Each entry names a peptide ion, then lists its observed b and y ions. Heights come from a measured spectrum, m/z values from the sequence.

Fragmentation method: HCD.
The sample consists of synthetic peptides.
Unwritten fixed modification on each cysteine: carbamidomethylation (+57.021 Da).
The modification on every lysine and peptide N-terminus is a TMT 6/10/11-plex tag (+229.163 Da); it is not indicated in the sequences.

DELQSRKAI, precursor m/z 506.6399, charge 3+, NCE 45
<peaks>
958.52 (5) <b6>
802.41 (4) <b5>
715.38 (12) <b4>
587.32 (39) <b3>
560.40 (19) <y3>
522.84 (13) <y7^2>
479.76 (11) <b6^2>
474.24 (100) <b2>
466.30 (12) <y6^2>
402.27 (5) <y5^2>
358.75 (2) <y4^2>
345.20 (53) <b1>
203.14 (6) <y2>
132.10 (10) <y1>
</peaks>

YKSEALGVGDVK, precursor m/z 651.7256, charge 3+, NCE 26
<peaks>
1207.71 (2) <b7>
1150.69 (3) <b6>
1037.60 (3) <b5>
987.60 (4) <y8>
916.57 (5) <y7>
803.48 (29) <y6>
789.45 (13) <b11^2>
746.46 (10) <y5>
739.92 (47) <b10^2>
682.40 (18) <b9^2>
653.89 (100) <b8^2>
647.39 (64) <y4>
604.36 (62) <b7^2>
590.37 (13) <y3>
575.85 (70) <b6^2>
519.31 (30) <b5^2>
483.79 (17) <b4^2>
475.34 (33) <y2>
458.79 (3) <y7^2>
419.27 (4) <b3^2>
402.24 (2) <y6^2>
376.28 (19) <y1>
375.75 (3) <b2^2>
</peaks>

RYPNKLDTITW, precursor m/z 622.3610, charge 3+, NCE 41
<peaks>
1345.80 (1) <b7>
780.47 (3) <b9^2>
760.43 (8) <b4>
723.93 (16) <b8^2>
673.40 (100) <b7^2>
646.39 (3) <b3>
615.89 (8) <b6^2>
610.35 (1) <y8^2>
559.35 (9) <b5^2>
549.33 (3) <b2>
386.27 (11) <b1>
380.72 (1) <b4^2>
306.14 (19) <y2>
275.17 (1) <b2^2>
205.10 (29) <y1>
193.64 (6) <b1^2>
</peaks>

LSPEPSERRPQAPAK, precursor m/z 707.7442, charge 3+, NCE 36
<peaks>
1125.61 (7) <b8>
996.62 (7) <y7>
969.51 (28) <b7>
889.99 (45) <y14^2>
873.48 (7) <b14^2>
846.47 (41) <y13^2>
840.51 (41) <y6>
837.96 (24) <b13^2>
797.95 (3) <y12^2>
789.43 (10) <b12^2>
753.91 (3) <b11^2>
733.43 (100) <y11^2>
656.38 (69) <b4>
641.36 (31) <b9^2>
615.40 (14) <y4>
576.86 (69) <y8^2>
563.31 (7) <b8^2>
544.37 (31) <y3>
498.81 (21) <y7^2>
430.29 (41) <b2>
376.28 (17) <y1>
343.25 (38) <b1>
</peaks>

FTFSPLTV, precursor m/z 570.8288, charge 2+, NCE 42
<peaks>
922.52 (5) <b6>
809.44 (5) <b5>
712.39 (100) <b4>
625.35 (61) <b3>
478.29 (60) <b2>
377.24 (27) <b1>
219.13 (37) <y2>
118.09 (12) <y1>
</peaks>

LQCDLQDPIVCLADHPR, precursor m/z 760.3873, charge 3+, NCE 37
<peaks>
1312.68 (3) <b9>
1292.64 (5) <y11>
1177.61 (23) <y10>
1102.54 (58) <b7>
1080.56 (8) <y9>
987.51 (16) <b6>
967.48 (39) <y8>
868.41 (38) <y7>
859.45 (31) <b5>
746.37 (100) <b4>
708.38 (17) <y6>
631.34 (13) <b3>
595.29 (20) <y5>
589.31 (3) <y10^2>
524.26 (6) <y4>
484.24 (3) <y8^2>
471.31 (30) <b2>
434.71 (4) <y7^2>
409.23 (72) <y3>
354.69 (1) <y6^2>
343.25 (22) <b1>
272.17 (23) <y2>
205.12 (1) <y3^2>
175.12 (20) <y1>
</peaks>